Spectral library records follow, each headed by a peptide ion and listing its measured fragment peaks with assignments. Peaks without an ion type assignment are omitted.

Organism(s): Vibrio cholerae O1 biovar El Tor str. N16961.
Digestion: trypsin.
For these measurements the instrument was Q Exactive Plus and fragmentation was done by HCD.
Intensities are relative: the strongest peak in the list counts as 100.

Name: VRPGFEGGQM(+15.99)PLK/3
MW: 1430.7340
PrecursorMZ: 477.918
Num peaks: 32
101.0706 20 imm Q
102.0548 55 imm E
104.0526 15 imm M
120.0803 93 b2-NH3²⁺
129.1018 69 y1-H2O
130.0856 37 y1-NH3
147.1121 66 y1
239.1491 100 b2-NH3
243.1072 11 internal GGQ
256.1757 56 b2
260.1952 10 y2
302.1480 9 internal PGF
357.2473 74 y3
372.1935 10 b7²⁺
410.2491 49 b4
431.1909 11 internal PGFE
440.2861 11 y4-CH4SO
504.2820 25 y4
529.3228 50 a5
557.3164 97 b5
615.3121 13 y5-NH3
632.3403 16 y5
658.3624 21 a6
682.3852 68 y7-CH4SO
686.3591 31 b6
689.3604 17 y6
743.3781 11 b7
746.3824 71 y7
811.4269 15 y8-CH4SO
857.4108 11 y8-H2O
875.4176 9 y8
928.4549 8 b9
Estimated probability: 99%

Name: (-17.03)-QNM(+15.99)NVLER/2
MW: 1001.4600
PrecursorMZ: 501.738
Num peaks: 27
158.0914 2 y1-NH3
175.1181 33 y1
198.0864 1 a2
208.0705 6 b2-H2O
226.0806 4 b2
262.0846 5 internal NM(+15.99)
286.1490 6 y2-H2O
287.1340 3 y2-NH3
304.1599 39 y2
309.1176 13 b3-CH4SO
355.1047 3 b3-H2O
373.1151 21 b3
399.2319 5 y3-H2O
400.2199 1 y3-NH3
417.2431 100 y3
423.1587 3 b4-CH4SO
459.1599 6 a4
470.1319 12 b4-NH3
487.1579 12 b4
516.3121 25 y4
522.2274 6 b5-CH4SO
558.2306 3 a5
569.2009 4 b5-NH3
586.2269 15 b5
613.3307 7 y5-NH3
630.3530 26 y5
777.3828 2 y6
Estimated probability: 99%